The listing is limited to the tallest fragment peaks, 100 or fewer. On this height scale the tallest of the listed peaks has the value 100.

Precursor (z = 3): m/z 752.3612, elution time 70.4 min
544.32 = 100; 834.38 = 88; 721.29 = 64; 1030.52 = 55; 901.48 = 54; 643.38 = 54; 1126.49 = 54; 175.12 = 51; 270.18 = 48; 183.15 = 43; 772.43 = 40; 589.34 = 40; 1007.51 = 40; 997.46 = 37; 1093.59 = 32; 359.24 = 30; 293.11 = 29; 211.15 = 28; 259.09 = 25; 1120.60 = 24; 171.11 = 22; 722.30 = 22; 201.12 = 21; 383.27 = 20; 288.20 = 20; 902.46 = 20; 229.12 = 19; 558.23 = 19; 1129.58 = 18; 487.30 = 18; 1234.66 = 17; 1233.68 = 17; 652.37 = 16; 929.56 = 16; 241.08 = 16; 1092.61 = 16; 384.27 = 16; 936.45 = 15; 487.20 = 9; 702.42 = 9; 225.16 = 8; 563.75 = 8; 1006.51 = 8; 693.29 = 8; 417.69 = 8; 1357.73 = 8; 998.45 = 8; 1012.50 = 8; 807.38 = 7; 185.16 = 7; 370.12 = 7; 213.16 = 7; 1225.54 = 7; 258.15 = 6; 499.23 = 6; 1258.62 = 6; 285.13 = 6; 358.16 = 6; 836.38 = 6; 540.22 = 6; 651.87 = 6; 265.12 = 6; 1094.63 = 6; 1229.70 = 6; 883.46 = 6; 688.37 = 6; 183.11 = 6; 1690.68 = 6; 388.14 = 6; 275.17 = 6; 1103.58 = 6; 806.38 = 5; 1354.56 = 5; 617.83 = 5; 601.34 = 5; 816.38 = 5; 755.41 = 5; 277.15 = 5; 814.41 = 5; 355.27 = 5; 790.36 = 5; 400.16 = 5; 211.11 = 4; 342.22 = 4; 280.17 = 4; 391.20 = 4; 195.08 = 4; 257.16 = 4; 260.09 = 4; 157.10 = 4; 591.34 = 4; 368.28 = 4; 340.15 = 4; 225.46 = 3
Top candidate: HFDSAYLYEVEEEVGQAIR
Assignment confidence: 0.99
Modified residues: none
Calculated monoisotopic mass: 2254.0542 Da
Mass error: +3.3 ppm
Backbone bonds with an ion: 17 of 18
Protein: 3-alpha-hydroxysteroid dehydrogenase (Akr1c9, P23457)
Protein's organism: Rattus norvegicus
Stretches of unproven order: H1-F2
Ion assignments: 157.10: int(VG); 175.12: y1; 201.12: int(EV-CO); 211.11: int(EV-H2O); 229.12: int(EV); 241.08: int(EE-H2O); 259.09: int(EE); 265.12: int(YE-CO); 285.13: b2; 288.20: y2; 293.11: int(YE); 340.15: int(EVE-H2O); 342.22: y3-NH3; 358.16: int(EVE); 359.24: y3; 388.14: int(EEE); 400.16: b3; 417.69: b7++; 487.20: b4; 487.30: y4; 499.23: b8++; 540.22: b5-H2O; 544.32: y5; 558.23: b5; 563.75: b9++; 643.38: y6; 721.29: b6; 755.41: y7-NH3; 772.43: y7; 806.38: a7; 816.38: b7-H2O; 834.38: b7; 883.46: y8-H2O; 901.48: y8; 997.46: b8; 1012.50: y9-H2O; 1030.52: y9; 1126.49: b9; 1129.58: y10; 1225.54: b10; 1258.62: y11

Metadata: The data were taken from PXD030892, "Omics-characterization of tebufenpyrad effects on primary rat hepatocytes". This one is from Rattus norvegicus. Experimental condition: treatment: vehicle (DMSO); dose: 0 µM (1% DMSO); time: 24 h. The digest was prepared with trypsin. Acquisition was done on Q Exactive.